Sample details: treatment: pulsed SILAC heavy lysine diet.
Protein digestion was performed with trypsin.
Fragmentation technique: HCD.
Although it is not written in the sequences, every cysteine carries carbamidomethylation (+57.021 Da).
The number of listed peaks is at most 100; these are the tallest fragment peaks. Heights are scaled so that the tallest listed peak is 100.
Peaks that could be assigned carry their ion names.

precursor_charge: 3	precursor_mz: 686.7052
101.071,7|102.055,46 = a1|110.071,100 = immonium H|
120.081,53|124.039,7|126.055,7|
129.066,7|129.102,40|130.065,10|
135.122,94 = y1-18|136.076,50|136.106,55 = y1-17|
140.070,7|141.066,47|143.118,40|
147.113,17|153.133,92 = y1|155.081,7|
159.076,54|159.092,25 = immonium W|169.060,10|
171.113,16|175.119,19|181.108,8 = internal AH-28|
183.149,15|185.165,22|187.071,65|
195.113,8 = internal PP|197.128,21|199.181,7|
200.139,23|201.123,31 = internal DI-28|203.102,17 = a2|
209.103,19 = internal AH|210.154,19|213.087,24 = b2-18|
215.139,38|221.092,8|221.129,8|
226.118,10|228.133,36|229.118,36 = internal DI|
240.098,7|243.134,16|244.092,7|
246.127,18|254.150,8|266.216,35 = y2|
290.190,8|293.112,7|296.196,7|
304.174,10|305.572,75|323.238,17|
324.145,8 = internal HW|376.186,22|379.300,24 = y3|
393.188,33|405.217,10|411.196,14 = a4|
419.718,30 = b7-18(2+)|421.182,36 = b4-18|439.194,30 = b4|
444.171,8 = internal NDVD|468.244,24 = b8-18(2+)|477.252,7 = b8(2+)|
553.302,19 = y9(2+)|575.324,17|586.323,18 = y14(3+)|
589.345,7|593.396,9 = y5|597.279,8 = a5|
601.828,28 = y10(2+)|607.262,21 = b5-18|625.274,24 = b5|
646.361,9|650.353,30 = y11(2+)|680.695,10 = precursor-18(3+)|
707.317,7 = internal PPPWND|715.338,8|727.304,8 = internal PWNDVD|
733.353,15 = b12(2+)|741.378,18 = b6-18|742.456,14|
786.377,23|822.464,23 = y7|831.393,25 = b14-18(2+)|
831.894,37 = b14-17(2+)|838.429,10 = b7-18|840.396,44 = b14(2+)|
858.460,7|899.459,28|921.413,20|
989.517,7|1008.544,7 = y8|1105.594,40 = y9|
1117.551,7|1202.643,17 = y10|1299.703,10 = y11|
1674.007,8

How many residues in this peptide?
17 amino acid residues.

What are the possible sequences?
1) ETAHWK(+6)PPPWNDVDILK(+6) (prob. 90%)